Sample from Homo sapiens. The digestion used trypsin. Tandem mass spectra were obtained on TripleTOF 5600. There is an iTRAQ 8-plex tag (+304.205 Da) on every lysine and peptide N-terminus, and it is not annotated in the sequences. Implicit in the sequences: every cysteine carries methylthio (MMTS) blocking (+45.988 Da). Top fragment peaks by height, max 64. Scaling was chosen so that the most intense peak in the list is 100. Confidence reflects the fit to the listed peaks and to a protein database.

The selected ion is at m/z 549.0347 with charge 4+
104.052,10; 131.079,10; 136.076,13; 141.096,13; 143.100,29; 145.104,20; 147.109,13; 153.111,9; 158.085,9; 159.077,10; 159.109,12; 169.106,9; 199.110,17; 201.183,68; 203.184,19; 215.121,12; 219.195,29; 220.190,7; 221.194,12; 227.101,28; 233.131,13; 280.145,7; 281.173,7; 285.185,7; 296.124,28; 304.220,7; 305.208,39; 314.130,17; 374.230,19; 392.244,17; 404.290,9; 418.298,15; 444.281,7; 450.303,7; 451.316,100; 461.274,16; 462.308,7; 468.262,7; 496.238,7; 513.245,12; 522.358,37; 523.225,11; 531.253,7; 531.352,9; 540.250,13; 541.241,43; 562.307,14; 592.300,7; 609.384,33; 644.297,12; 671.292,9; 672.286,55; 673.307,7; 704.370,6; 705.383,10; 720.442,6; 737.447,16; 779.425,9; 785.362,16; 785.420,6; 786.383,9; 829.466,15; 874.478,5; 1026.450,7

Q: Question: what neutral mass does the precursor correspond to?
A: 2192.110 Da, obtained as 4 × (m/z − 1.00728).

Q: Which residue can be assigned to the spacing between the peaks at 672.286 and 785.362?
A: The distance between the peaks is 113.076, which fits the residue mass of leucine or isoleucine (L/I), 113.084.

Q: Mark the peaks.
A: 451.316 (y1), 522.358 (y2), 609.384 (y3), 737.447 (y4), 392.244 (b1), 541.241 (b2), 672.286 (b3), 785.362 (b4), 523.225 (b2-H2O), 513.245 (a2), 644.297 (a3), 104.052 (immonium M)

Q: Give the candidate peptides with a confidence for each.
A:
#1 SCMLTGTPESVQSAK - 0.99

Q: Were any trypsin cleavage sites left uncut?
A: None.

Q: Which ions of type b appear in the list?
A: b1, b2, b3 and b4.